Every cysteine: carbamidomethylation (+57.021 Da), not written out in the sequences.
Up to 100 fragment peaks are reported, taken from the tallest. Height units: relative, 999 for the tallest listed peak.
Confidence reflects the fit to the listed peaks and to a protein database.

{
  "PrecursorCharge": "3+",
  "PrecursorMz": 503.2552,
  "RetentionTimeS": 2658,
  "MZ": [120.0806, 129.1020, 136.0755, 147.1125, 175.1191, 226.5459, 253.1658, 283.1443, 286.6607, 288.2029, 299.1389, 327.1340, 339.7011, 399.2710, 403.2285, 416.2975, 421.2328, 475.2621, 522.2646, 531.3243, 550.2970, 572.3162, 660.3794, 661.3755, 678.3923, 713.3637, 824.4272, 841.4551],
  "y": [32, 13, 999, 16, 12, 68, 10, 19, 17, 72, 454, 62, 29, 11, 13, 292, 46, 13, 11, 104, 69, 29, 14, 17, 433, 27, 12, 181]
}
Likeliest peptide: GHDLVIDADPSVGGR
Match probability: 0.70
Other contenders: another sequence or form 0.30
Measured neutral mass: 1506.744 Da
Fragment ions:
572.3162 → y6
286.6607 → y6(2+)
475.2621 → y5
175.1191 → y1
522.2646 → b5

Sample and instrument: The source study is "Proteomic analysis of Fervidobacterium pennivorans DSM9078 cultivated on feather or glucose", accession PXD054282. Sample source (organism): Fervidobacterium pennivorans DSM 9078. The sample: strain: DSM 9078; genome: CP003260. Proteins were subjected to digestion with trypsin. The instrument used was Orbitrap Exploris 480.